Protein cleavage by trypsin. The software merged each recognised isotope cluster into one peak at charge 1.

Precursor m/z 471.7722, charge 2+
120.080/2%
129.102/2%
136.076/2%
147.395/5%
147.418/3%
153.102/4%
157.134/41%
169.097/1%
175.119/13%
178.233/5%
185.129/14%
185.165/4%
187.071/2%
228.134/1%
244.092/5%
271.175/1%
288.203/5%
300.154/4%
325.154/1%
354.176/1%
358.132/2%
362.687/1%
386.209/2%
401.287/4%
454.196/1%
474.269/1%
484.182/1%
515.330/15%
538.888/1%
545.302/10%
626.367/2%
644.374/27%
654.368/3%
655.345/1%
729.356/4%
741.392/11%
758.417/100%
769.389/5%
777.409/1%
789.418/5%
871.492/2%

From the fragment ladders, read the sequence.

Precursor m/z 471.7722, charge 2+, neutral mass 941.530 Da.

Beginning at water plus a proton (19.018), read the y ions from the C-terminus:
y1 175.119: +156.101 = R
y2 288.203: +113.084 = L/I
y3 401.287: +113.084 = L/I
y4 515.330: +114.043 = N
y5 644.374: +129.044 = E
y6 758.417: +114.043 = N
The last y ion falls 184.12 short of MH+, which corresponds to a gap that fits A + L/I (order open)

Reading from the N-terminal end, the b series starts at a proton (1.007):
b2 185.129: +184.122 = a gap that fits A + L/I (order open)
b(n) 655.345: +470.216 = unidentified residues
Gap between the last b ion and the whole peptide (MH+, less water): 269.18 = a gap that fits L/I + R (order open)

The steps fix (184.122 Da)NENLLR, where a mass stands for residues that they leave open. L stands for leucine or isoleucine, which have the same mass.

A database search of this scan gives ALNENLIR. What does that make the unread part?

The gap of 184.122 is AL, calculated 184.121.
Its calculated mass is 941.529 Da, and the precursor gives 941.530.

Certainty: 0.99
Fragment ions:
- 175.119: y1
- 288.203: y2
- 401.287: y3
- 515.330: y4
- 644.374: y5
- 758.417: y6
- 185.129: b2
- 655.345: b6
- 626.367: y5-H2O
- 741.392: y6-NH3
- 157.134: a2
- 271.175: a3
- 228.134: LN internal
- 244.092: NE internal